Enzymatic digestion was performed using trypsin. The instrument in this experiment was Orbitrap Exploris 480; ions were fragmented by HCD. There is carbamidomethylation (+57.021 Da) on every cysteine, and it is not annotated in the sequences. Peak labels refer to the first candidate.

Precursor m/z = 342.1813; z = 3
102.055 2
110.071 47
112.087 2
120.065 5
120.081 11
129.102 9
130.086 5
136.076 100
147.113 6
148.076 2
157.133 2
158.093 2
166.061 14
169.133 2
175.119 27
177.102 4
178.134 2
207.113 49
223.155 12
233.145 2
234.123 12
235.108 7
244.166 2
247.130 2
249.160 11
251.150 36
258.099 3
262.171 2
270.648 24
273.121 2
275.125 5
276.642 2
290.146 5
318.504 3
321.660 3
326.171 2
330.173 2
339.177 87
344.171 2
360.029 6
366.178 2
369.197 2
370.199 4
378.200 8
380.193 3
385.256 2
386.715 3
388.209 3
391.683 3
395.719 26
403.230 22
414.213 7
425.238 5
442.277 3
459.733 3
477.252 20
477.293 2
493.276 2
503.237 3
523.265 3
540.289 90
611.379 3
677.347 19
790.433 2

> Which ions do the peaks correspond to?
y1 (175.119), y2 (290.146), y3 (403.230), y4 (540.289), y4++ (270.648), y5 (677.347), y5++ (339.177), y6 (790.433), y6++ (395.719), y7++ (477.252), y7+++ (318.504), b2 (235.108), y1-NH3 (158.093), y2-NH3 (273.121), y4-NH3 (523.265), y5-H2O++ (330.173), y6-H2O++ (386.715), b4-H2O++ (234.123), a2 (207.113), internal LH-CO (223.155), internal HH-CO (247.130), internal LH (251.150), internal HH (275.125), internal HLD (366.178), internal LHH (388.209), internal YLH (414.213), internal HHLD (503.237), immonium H (110.071), immonium R-NH3 (112.087), immonium Y (136.076)

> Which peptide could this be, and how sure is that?
  AYLHHLDR | high, 99%